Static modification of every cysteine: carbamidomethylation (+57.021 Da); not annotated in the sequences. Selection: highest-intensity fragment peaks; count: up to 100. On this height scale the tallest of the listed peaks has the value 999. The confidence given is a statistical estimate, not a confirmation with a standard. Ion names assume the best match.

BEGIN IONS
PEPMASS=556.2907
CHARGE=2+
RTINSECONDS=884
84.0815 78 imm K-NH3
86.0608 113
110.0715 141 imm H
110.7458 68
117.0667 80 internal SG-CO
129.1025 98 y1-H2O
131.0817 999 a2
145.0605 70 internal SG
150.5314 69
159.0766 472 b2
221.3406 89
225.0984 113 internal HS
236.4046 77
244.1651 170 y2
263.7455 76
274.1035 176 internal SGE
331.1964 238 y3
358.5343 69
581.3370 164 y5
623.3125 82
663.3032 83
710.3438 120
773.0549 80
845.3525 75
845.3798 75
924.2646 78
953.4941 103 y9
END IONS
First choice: SASGEVLHSPK - 0.75
Observed mass: 1110.567 Da

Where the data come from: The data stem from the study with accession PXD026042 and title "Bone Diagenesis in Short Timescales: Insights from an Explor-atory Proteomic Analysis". Sample origin: Rattus rattus. The proteins were cleaved with trypsin. Instrument = Q Exactive HF.